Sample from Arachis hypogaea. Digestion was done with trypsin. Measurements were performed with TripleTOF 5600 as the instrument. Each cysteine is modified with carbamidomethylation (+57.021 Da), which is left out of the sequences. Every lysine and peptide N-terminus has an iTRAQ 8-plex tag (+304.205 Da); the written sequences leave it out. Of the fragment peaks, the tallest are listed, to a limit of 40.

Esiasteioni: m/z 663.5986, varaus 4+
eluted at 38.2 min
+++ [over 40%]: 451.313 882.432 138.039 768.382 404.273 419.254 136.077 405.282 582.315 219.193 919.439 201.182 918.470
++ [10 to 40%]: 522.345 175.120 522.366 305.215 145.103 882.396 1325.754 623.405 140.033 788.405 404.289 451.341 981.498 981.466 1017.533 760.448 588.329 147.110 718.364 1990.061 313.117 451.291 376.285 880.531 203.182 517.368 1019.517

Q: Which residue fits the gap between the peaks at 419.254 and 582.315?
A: Measured gap 163.061 versus residue mass 163.063: a match to tyrosine (Y).

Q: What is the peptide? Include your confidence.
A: NYADNVAEYNTVLGSLTAK
Match probability: 99%

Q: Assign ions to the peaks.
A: [(136.077, "Imm-Y"), (419.254, "b1"), (451.313, "y1"), (522.345, "y2"), (582.315, "b2"), (623.405, "y3"), (768.382, "b4"), (880.531, "y6"), (882.432, "b5"), (981.498, "b6")]

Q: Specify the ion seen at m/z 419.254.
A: That peak, m/z 419.254, is b1: the first residue (N), charge 1+.

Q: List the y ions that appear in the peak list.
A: y1, y2, y3 and y6.